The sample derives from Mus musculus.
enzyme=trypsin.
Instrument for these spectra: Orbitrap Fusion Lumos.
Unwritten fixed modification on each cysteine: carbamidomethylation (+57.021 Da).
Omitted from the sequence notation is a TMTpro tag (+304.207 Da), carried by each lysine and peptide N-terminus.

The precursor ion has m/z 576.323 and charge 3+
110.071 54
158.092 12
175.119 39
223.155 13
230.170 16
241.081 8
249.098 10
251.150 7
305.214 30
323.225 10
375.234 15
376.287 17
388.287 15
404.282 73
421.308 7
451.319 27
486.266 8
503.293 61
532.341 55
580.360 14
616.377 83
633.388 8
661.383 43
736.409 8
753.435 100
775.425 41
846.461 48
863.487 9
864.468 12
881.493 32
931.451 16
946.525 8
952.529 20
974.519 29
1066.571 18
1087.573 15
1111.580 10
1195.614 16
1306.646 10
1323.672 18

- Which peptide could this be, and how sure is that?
  VQENAQHIQSLR (confidence 99%)

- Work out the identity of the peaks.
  {"110.07": "Imm-H", "158.09": "y_1-NH3", "175.12": "y_1", "223.16": "internal-HI-CO", "251.15": "internal-HI", "305.21": "tag ion", "375.23": "y_3", "376.29": "a_1", "404.28": "b_1", "486.27": "y_4-NH3", "503.29": "y_4", "532.34": "b_2", "616.38": "y_5", "633.39": "a_3", "661.38": "b_3", "736.41": "y_6-NH3", "753.44": "y_6", "775.43": "b_4", "846.46": "b_5", "863.49": "y_7-H2O", "864.47": "y_7-NH3", "881.49": "y_7", "946.53": "a_6", "952.53": "y_8", "974.52": "b_6", "1066.57": "y_9", "1111.58": "b_7", "1195.61": "y_10", "1306.65": "y_11-NH3", "1323.67": "y_11"}

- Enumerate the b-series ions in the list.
  b1, b2, b3, b4, b5, b6 and b7.

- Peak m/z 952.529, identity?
  mz=952.529; ion=y_8; description=the last 8 residues (AQHIQSLR), charge 1+